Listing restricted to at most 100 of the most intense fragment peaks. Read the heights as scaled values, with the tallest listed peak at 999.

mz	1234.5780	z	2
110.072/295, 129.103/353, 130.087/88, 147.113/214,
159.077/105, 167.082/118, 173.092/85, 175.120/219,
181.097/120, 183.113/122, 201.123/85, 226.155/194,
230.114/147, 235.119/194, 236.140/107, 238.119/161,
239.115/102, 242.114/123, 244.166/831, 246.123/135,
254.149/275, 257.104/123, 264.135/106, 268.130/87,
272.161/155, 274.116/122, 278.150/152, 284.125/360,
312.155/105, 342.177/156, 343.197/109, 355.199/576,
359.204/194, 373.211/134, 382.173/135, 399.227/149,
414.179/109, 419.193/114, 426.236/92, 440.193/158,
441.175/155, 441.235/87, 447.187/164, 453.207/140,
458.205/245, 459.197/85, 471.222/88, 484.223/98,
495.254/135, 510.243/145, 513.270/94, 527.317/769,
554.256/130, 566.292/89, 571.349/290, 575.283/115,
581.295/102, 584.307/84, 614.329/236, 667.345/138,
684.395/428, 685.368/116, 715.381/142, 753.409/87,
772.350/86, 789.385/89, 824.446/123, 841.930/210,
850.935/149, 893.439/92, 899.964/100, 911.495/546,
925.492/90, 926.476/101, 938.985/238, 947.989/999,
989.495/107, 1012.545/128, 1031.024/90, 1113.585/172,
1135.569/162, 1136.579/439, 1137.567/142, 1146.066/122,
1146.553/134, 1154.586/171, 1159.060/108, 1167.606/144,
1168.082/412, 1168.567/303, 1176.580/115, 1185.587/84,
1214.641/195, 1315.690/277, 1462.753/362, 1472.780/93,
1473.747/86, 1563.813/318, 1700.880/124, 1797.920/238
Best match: QYTT(ph)PPHTFTTTTPVTSPAPSR, probability 0.85; or QYT(ph)TPPHTFTTTTPVTSPAPSR, probability 0.10
The doubt is over which residue is modified.
Modifications: phosphorylation on T4; Error: -0.3 ppm; Explained intensity: 31%; From protein: Thiaminase-2/PQQC domain-containing protein (NCU06290, Q7SAE0); Residues: 328-349; Protein's organism: Neurospora crassa; Neutral mass: 2467.141 Da; Order not shown by the fragments: Q1-T4, P14-V15, S17-A19, P20-S21
Peak assignments, assuming the first:
ion	m/z
y18(2+)	947.989
y9	911.495
y14	1462.753
y15	1563.813
imm. H	110.072
y13	1315.690
y17	1797.920
y18-H2O(2+)	938.985
y6	614.329
y1	175.120
y16-H2O(2+)	841.930
y12	1214.641
y3	359.204
y11	1113.585
y3-NH3	342.177
TTPV internal	399.227
y16(2+)	850.935
y7	715.381
y10	1012.545
y16	1700.880
b2-H2O	274.116
y19-H3PO4(2+)	989.495
a2	264.135
p-H3PO4(2+)	1185.587

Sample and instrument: Taxon: Neurospora crassa. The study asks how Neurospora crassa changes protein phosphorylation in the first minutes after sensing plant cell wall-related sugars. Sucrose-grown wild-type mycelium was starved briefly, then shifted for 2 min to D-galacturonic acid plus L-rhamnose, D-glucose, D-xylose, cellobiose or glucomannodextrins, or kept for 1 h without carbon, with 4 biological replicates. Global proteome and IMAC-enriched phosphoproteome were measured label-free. The protease here was trypsin. Instrument for these spectra: Q Exactive.